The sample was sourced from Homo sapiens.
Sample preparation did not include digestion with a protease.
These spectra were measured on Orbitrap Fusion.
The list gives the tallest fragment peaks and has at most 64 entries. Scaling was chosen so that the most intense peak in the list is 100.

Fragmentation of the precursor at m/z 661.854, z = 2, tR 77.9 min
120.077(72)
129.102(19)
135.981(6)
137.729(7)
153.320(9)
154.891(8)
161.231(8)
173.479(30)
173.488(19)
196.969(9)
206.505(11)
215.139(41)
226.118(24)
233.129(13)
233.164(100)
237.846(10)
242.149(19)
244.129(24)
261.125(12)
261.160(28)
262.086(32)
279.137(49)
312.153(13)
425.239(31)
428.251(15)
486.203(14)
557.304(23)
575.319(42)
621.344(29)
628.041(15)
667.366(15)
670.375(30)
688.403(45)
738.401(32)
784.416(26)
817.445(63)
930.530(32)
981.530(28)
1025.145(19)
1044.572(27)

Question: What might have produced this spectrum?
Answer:
1. FLDKALELNM[+15.9949]L (prob. 99%)

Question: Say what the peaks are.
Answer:
  279.14 y2
  261.16 b2
  575.32 b5
  688.40 b6
  817.45 b7
  930.53 b8
  1044.57 b9
  215.14 y2-CH4SO
  261.13 y2-H2O
  557.30 b5-H2O
  233.16 a2
  428.25 int. LDKA